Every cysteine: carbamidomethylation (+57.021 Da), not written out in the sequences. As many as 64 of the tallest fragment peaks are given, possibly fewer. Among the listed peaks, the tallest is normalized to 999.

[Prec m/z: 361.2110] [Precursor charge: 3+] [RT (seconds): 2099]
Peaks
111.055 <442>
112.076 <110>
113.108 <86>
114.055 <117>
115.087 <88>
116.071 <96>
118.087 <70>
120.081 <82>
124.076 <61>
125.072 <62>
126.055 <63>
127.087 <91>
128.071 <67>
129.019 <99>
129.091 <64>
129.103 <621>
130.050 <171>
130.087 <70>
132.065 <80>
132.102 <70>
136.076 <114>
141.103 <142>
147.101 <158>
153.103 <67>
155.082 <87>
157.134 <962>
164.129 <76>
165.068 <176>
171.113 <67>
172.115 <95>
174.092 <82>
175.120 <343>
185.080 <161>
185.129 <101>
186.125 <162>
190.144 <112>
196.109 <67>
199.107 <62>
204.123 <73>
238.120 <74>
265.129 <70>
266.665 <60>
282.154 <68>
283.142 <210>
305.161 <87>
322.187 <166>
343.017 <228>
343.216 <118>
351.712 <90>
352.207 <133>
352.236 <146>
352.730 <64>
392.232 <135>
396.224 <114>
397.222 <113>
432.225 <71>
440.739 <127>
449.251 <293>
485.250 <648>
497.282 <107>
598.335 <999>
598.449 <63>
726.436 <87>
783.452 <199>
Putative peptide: ALNGKIYFR
Confidence in the match: 0.99
Other candidates: none found
Chemical formula: C51H80N14O12; Calculated monoisotopic mass: 1080.6080 Da; Mass error: +2.9 ppm; Share of listed intensity explained: 45%; Bond coverage: 7 of 8; Protein match: Ribosome production factor 2 homolog (RPF2, Q9H7B2); Position in protein: 188-196; Species: Homo sapiens
Labelled peaks:
175.120: y1 +R
322.187: y2 +F
485.250: y3 +Y
598.335: y4 +I
726.436: y5 +K
783.452: y6 +G
392.232: y6²⁺
449.251: y7²⁺ +N
185.129: b2 +AL
305.161: y2-NH3
440.739: y7-NH3²⁺
497.282: y8-NH3²⁺
157.134: a2
186.125: int(GK)
120.081: imm(F)
136.076: imm(Y)

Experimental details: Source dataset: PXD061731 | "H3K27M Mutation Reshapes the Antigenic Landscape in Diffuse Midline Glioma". The sample was obtained from Homo sapiens. Recorded for this sample: strain: BT245; material: cells; genotype: H3K27M mutant (parental); health: diffuse midline glioma, H3K27-altered; treatment: untreated; medium: tumour stem medium; extract: HLA class I immunoprecipitation (W6/32). Data were acquired on peptides that had not been treated with a protease. Acquisition details: instrument Orbitrap Exploris 480, fragmentation HCD.